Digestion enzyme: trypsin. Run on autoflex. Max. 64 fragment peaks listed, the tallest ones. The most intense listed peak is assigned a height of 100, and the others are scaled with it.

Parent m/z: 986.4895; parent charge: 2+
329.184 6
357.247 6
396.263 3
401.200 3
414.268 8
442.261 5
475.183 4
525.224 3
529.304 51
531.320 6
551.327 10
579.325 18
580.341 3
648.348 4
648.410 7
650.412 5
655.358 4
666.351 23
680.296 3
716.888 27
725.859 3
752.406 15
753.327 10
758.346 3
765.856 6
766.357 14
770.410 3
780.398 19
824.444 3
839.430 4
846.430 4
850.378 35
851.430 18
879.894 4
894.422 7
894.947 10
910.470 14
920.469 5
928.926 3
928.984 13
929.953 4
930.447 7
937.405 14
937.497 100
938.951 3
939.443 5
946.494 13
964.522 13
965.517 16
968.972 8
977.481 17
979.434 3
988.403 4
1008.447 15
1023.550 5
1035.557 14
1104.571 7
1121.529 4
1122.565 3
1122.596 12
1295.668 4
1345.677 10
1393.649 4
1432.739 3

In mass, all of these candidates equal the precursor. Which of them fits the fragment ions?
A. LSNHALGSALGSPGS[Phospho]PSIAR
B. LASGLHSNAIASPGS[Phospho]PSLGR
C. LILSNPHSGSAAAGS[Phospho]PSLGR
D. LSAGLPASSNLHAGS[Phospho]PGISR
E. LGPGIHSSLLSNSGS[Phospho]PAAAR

LASGLHSNAIASPGS[Phospho]PSLGR, labeled B. Totals of matched b and y ions: 6 for A, 19 for B, 3 for C, 6 for D and 1 for E.

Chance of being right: 99%
Assigned peaks:
  329.18 b4
  414.27 a5
  442.26 b5
  529.30 y5
  551.33 a6
  579.33 b6
  648.35 b7-18
  655.36 y7-98
  666.35 b7
  752.41 y8-98
  753.33 y7
  765.86 y15^2+
  780.40 b8
  839.43 y9-98
  850.38 y8
  851.43 b9
  894.42 y18^2+
  910.47 y10-98
  929.95 y19^2+
  930.45 y19^2+ 13C
  937.41 y9
  937.50 precursor-98^2+
  946.49 b10-18
  964.52 b10
  977.48 precursor-18^2+
  1008.45 y10
  1023.55 y11-98
  1035.56 b11
  1104.57 b12-18
  1121.53 y11
  1122.60 b12
  1295.67 y14-98
  1345.68 b15-98
  1393.65 y14
  1432.74 y15-98